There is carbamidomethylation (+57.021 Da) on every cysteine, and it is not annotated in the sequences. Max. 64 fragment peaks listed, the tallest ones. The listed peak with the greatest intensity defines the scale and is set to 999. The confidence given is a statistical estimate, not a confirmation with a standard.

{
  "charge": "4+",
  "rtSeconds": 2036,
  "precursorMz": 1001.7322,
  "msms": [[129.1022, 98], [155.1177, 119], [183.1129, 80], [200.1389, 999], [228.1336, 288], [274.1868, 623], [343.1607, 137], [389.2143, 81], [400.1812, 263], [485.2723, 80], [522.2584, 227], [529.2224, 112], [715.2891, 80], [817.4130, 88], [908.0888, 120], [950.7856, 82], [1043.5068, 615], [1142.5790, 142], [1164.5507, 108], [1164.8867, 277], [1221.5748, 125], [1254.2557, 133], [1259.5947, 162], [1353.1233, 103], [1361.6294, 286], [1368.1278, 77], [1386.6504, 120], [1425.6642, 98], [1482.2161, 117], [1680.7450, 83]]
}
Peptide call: NIDGIGDQEVIKPENGEHQDSTLKEDVPEQGKDDVR 90%
Error: -1.1 ppm; Matched intensity: 83%; Bond coverage: 13 of 35; Measured neutral mass: 4002.900 Da; Residues whose order the peaks leave open: N1-I2, G6-V10, P13-K24, E25-D26, P28-E29, Q30-D33, V35-R36
Ion assignments:
274.1868 y2
389.2143 y3
817.4130 y7
1043.5068 y9
522.2584 y9^2+
1142.5790 y10
1386.6504 y12
1361.6294 y24^2+
908.0888 y24^3+
1425.6642 y25^2+
950.7856 y25^3+
1482.2161 y26^2+
1164.5507 y31^3+
1259.5947 y34^3+
228.1336 b2
343.1607 b3
400.1812 b4
1353.1233 y24-17^2+
200.1389 a2
1164.8867 y31^3+ 13C

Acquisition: Taxonomy: Homo sapiens. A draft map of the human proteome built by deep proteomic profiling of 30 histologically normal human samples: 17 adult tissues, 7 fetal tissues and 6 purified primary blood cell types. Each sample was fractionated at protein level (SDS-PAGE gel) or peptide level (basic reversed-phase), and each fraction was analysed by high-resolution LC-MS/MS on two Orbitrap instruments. Recorded for this sample: clinical group: histologically normal; time: fetal; material: testis; extract: basic reversed-phase peptide fractionation; method: basic reversed-phase fractionation, LTQ Orbitrap Elite; fraction: 08. The protease here was trypsin. The fragmentation method was HCD.